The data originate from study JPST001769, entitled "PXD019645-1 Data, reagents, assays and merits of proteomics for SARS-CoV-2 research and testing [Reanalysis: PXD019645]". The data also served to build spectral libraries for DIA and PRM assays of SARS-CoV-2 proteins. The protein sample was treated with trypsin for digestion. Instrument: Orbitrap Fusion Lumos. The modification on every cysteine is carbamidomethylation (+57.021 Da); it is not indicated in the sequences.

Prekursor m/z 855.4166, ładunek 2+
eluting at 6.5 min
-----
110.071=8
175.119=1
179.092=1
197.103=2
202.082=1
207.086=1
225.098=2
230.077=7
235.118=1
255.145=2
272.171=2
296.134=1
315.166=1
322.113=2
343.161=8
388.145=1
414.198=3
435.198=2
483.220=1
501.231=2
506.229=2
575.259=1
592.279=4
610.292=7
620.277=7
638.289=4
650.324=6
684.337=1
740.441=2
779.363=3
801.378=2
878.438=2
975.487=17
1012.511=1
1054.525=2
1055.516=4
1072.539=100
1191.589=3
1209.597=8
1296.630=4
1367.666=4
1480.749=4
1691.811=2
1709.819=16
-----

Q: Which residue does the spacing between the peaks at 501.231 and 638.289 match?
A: They sit 137.058 apart, and that matches histidine (H) (residue mass 137.059).

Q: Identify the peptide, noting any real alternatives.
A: NDIASHPPVEGSYAPR
P(correct): 0.99

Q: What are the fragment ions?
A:
110.07 immonium H
175.12 y1+
197.10 internal SH-CO
202.08 a2+
207.09 internal SH-H2O
225.10 internal SH
230.08 b2+
235.12 internal HP
255.15 y2-NH3+
272.17 y2+
296.13 internal ASH
315.17 a3+
343.16 b3+
414.20 b4+
483.22 b5-H2O+
501.23 b5+
610.29 a6+
620.28 b6-H2O+
638.29 b6+
650.32 y6+
684.34 y13++
779.36 y7+
878.44 y8+
975.49 y9+
1054.53 y10-H2O+
1055.52 y10-NH3+
1072.54 y10+
1191.59 y11-H2O+
1209.60 y11+
1296.63 y12+
1367.67 y13+
1480.75 y14+
1709.82 prec+